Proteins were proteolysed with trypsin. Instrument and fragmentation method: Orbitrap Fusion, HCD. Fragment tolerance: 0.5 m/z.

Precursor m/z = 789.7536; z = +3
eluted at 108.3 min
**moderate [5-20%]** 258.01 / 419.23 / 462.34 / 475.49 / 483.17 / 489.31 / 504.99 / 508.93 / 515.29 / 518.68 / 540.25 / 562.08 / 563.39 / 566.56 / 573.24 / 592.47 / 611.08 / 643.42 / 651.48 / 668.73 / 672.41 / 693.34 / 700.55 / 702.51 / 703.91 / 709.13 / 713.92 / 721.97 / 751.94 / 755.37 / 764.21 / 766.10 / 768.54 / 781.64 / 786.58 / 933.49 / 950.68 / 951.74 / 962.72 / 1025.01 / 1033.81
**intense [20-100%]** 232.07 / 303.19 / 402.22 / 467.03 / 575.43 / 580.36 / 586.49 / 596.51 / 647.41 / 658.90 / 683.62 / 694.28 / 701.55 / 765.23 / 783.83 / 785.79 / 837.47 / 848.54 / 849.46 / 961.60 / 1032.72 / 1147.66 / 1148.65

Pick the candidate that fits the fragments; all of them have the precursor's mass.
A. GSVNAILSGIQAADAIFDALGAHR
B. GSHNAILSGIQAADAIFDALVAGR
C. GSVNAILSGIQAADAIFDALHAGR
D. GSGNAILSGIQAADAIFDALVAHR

Answer: B
Matching b and y ions: 0 for A, 25 for B, 3 for C and 2 for D.

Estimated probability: 0.99
Ions assigned:
m/z 232.07: y2
m/z 303.19: y3
m/z 402.22: y4
m/z 419.23: b9++
m/z 515.29: y5
m/z 563.39: b6-NH3
m/z 575.43: b12++
m/z 580.36: b6
m/z 586.49: y6
m/z 611.08: b13++
m/z 668.73: b14++
m/z 693.34: b7
m/z 701.55: y7
m/z 702.51: y7 M+1
m/z 703.91: b15++
m/z 783.83: precursor-H2O+++
m/z 837.47: b9
m/z 848.54: y8
m/z 849.46: y8 M+1
m/z 933.49: b10-NH3
m/z 950.68: b10
m/z 961.60: y9
m/z 962.72: y9 M+1
m/z 1032.72: y10
m/z 1033.81: y10 M+1
m/z 1147.66: y11
m/z 1148.65: y11 M+1